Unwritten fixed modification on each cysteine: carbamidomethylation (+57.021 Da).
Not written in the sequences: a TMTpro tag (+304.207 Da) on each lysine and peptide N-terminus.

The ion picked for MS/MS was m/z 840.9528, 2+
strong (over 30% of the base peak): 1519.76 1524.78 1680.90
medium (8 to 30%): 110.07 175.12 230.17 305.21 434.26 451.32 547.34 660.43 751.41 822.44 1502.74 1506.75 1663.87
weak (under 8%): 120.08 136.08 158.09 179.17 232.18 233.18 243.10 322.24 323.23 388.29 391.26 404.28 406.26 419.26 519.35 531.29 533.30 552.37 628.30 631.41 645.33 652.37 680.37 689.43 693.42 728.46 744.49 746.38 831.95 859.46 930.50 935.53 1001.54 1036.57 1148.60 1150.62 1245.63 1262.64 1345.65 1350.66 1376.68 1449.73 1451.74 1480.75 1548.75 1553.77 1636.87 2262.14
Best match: NNFAALTNLQDR, probability 0.99
PTMs: only the fixed ones
Formula: C66[13C]7H118N20[15N]2O23
Intensity explained: 41%
Bonds covered: 9 of 11
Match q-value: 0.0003
Species: Python bivittatus
Observed mass: 1679.891 Da
What each peak is: 120.08 (immonium F), 158.09 (y1-NH3), 175.12 (y1), 305.21 (tag ion), 391.26 (a1), 419.26 (b1), 531.29 (y4), 533.30 (b2), 628.30 (y5-NH3), 645.33 (y5), 652.37 (a3), 680.37 (b3), 746.38 (y6), 751.41 (b4), 822.44 (b5), 831.95 (p-H2O^2), 859.46 (y7), 930.50 (y8), 935.53 (b6), 1001.54 (y9), 1036.57 (b7), 1148.60 (y10), 1150.62 (b8), 1245.63 (y11-NH3), 1262.64 (y11), 1680.90 (p)

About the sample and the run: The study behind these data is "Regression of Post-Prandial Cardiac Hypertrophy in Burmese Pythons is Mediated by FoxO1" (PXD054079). The sample was prepared from Python bivittatus. Recorded for this sample: material: heart ventricle tissue; mixed: pooled feeding timepoints (TMT multiplex). The protease here was trypsin. Acquisition instrument: Q Exactive HF-X. Processing: isotope clusters collapsed and converted to charge 1; other peaks left as measured.